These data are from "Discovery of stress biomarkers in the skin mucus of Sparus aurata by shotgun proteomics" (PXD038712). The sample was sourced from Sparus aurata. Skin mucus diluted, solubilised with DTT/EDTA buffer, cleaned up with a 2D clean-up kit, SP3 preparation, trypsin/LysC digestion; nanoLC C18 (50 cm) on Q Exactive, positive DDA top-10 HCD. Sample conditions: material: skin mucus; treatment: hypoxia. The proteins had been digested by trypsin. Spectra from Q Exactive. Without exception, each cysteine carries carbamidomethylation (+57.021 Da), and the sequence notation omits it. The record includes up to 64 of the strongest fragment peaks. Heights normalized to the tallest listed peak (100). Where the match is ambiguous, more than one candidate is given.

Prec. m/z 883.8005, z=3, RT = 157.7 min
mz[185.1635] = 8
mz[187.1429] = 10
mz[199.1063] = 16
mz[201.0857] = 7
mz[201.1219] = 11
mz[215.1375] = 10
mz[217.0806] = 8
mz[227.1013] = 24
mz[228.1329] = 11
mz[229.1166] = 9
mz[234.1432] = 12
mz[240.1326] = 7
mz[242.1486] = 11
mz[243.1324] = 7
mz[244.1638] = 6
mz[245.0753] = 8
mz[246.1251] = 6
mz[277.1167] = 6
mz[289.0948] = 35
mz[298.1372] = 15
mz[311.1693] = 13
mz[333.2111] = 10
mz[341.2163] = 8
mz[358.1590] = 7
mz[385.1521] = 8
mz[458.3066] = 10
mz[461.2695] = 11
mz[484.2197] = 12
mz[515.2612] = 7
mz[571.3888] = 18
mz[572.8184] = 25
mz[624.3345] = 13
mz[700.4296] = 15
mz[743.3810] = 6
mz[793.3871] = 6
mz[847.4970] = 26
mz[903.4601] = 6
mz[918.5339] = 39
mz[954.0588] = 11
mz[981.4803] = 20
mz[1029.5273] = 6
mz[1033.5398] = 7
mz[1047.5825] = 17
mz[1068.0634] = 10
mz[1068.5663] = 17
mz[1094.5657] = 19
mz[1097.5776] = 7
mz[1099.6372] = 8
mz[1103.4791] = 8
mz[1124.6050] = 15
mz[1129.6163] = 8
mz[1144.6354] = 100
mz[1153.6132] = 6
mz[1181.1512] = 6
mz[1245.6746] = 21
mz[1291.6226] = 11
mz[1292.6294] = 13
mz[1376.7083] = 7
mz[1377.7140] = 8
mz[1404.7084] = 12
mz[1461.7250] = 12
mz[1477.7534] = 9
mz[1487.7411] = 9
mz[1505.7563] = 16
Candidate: GACILNMLRDFLTPEAFEIGIIR, very high
Mods: only the fixed ones | Elemental formula: C119H193N31O33S2 | Calculated monoisotopic mass: 2648.3819 Da | Explained intensity: 67% | Bond coverage: 13 of 22 | Protein's organism: Sparus aurata | Neutral mass: 2648.380 Da | Stretches of unproven order: G1-C3, N6-R9, D10-F11, G20-R23
Explained peaks: y10 (1144.6354); y8 (918.5339); b3 (289.0948); y7 (847.4970); y10²⁺ (572.8184); internal PE (227.1013); y11 (1245.6746); y5 (571.3888); y18²⁺ isotope (1068.5663); y9 (1047.5825); internal TP (199.1063); b13 (1505.7563); y6 (700.4296); internal PEA (298.1372); y19²⁺ (1124.6050); b11 isotope (1292.6294); b12 (1404.7084); b11 (1291.6226); internal LN (228.1329); internal LT-CO (187.1429); y18²⁺ (1068.0634); internal LT (215.1375); y4 (458.3066); a13 (1477.7534); b13-H2O (1487.7411); a12 isotope (1377.7140); internal ILN (341.2163); b5 (515.2612); a12 (1376.7083); internal EA (201.0857); internal EI (243.1324); y20²⁺ (1181.1512); b14-NH3²⁺ (793.3871); internal FE (277.1167); b9 (1029.5273)